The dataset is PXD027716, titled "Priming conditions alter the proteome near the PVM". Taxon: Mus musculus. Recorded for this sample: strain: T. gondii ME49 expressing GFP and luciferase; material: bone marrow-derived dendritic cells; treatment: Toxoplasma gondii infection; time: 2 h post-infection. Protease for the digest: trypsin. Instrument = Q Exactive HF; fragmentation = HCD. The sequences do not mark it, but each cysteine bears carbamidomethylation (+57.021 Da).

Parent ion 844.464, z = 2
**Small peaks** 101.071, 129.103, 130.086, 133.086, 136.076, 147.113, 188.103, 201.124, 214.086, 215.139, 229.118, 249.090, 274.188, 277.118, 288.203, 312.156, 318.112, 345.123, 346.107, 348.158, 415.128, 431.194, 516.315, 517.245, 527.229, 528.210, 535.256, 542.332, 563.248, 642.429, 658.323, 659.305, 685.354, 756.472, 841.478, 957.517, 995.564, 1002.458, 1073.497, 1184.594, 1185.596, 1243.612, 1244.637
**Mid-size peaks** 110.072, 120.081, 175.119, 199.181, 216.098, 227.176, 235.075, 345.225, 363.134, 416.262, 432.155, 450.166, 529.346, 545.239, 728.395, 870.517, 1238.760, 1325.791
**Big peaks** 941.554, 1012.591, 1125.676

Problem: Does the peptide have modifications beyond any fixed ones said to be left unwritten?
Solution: Yes. The peptide carries the following: oxidation on M3.

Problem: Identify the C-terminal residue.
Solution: Residue: arginine (R).

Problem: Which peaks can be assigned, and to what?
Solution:
| m/z | ion |
|---|---|
| 175.119 | y1 +R |
| 288.203 | y2 +L |
| 345.225 | y3 +G |
| 416.262 | y4 +A |
| 529.346 | y5 +L |
| 642.429 | y6 +L |
| 756.472 | y7 +N |
| 870.517 | y8 +N |
| 941.554 | y9 +A |
| 1012.591 | y10 +A |
| 1125.676 | y11 +L |
| 1238.760 | y12 +L |
| 1325.791 | y13 +S |
| 216.098 | b2 +NT |
| 363.134 | b3 +M(+15.99) |
| 450.166 | b4 +S |
| 563.248 | b5 +L |
| 995.564 | y10-17 |
| 345.123 | b3-18 |
| 346.107 | b3-17 |
| 432.155 | b4-18 |
| 545.239 | b5-18 |
| 658.323 | b6-18 |
| 659.305 | b6-17 |
| 188.103 | a2 |
| 535.256 | a5 |
| 201.124 | internal-SL |
| 235.075 | internal-M(+15.99)S |
| 249.090 | internal-TM(+15.99) |
| 348.158 | internal-M(+15.99)SL |

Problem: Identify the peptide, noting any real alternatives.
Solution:
1. NTM(+15.99)SLLAANNLLAGLR, 0.99
Probable co-eluting peptide: LLFENNDIPDLEVR [z=2] - b2 227.176, y2 274.188, y4 516.315, y6 728.395, y7 841.478, y10 1184.594